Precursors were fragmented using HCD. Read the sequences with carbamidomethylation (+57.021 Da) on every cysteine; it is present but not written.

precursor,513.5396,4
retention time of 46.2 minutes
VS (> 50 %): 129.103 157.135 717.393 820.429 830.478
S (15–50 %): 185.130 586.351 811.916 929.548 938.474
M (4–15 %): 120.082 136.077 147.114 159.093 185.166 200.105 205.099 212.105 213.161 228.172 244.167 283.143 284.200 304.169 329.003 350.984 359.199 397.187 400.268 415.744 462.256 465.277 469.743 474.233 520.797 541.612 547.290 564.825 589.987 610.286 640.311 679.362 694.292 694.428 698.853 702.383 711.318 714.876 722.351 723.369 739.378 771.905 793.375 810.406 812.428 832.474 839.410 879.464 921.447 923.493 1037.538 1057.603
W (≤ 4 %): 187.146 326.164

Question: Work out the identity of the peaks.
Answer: 147.114 y1 | 244.167 y2 | 400.268 y3 | 586.351 y4 | 717.393 y5 | 359.199 y5++ | 830.478 y6 | 415.744 y6++ | 929.548 y7 | 465.277 y7++ | 1057.603 y8 | 564.825 y9++ | 679.362 y11++ | 714.876 y12++ | 771.905 y13++ | 820.429 y14++ | 547.290 y14+++ | 589.987 y15+++ | 185.130 b2 | 284.200 b3 | 694.428 b7 | 923.493 b9 | 462.256 b9++ | 129.103 y1-H2O | 520.797 y8-NH3++ | 811.916 y14-NH3++ | 157.135 a2 | 185.166 internal-LV-CO | 200.105 internal-AQ | 212.105 internal-PN | 213.161 internal-LV | 228.172 internal-VK | 283.143 internal-PNA | 397.187 internal-PNAN | 474.233 internal-MWR | 159.093 immonium W

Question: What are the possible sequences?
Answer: ALVKPNANDAQVLMWRPK - 0.99

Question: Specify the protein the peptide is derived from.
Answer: Protein FAM78A (FAM78A, Q5JUQ0), residues 253 to 270 (other genes whose proteins hold it: 1).

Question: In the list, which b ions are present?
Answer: b2, b3, b7 and b9.